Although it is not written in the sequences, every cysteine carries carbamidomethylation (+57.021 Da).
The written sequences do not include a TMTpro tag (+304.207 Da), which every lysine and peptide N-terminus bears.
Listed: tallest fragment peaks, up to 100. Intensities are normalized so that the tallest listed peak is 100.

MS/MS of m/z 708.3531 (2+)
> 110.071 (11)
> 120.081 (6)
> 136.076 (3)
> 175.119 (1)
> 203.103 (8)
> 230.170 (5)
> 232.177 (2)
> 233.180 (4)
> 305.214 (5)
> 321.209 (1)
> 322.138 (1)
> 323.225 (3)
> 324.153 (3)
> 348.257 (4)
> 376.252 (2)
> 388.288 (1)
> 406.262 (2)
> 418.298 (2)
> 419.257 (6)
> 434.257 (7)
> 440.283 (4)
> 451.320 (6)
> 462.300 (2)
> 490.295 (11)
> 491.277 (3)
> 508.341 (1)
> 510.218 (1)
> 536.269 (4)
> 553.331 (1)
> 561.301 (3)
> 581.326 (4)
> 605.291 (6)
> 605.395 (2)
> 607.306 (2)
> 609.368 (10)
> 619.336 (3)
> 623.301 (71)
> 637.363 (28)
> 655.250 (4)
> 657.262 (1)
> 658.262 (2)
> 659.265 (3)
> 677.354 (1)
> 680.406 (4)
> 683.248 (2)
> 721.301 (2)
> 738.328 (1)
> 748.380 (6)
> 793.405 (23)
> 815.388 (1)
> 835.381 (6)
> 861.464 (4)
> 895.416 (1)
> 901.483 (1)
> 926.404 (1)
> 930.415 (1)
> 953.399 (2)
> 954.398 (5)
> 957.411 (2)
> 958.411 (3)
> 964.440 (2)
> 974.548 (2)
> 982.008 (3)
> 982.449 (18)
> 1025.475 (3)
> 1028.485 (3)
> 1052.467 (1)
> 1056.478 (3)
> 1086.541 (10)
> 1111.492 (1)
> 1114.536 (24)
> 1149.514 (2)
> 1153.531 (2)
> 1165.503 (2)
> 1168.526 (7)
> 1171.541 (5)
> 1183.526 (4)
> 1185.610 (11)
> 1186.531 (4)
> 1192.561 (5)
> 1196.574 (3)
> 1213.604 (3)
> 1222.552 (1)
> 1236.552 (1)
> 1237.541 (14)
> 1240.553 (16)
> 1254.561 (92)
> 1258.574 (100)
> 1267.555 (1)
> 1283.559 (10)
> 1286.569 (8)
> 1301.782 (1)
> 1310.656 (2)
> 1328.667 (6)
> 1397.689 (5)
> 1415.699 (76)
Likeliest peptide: EFPDLGEVPS + a sodium ion in place of a proton (+21.982 Da) (site open) 90%
Protein: NCK interacting protein with SH3 domain (Nckipsd, D3ZWX4); Location: 762-771; Protein's organism: Rattus norvegicus
Fragment annotation:
mz,ion
120.081,Imm-F
203.103,y2
305.214,intact tag
322.138,internal LGE[Cation:Na]
406.262,a1
434.257,b1
510.218,y5
553.331,a2
581.326,b2
605.291,y6-H2O
623.301,y6
738.328,y7
793.405,b4
835.381,y8
964.440,y9-H2O
982.449,y9
1086.541,a7
1114.536,b7
1185.610,a8
1213.604,b8
1310.656,b9
1415.699,p

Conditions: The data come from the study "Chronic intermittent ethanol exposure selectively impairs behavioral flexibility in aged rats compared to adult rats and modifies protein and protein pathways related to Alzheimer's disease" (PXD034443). The sample was obtained from Rattus norvegicus. The sample: material: hippocampus; time: aged (70 weeks old at start); tmt mix: ethanol gavage and water gavage rats; fraction: 14. Protein digestion was performed with trypsin. The mass spectrometer used for acquisition was Q Exactive HF.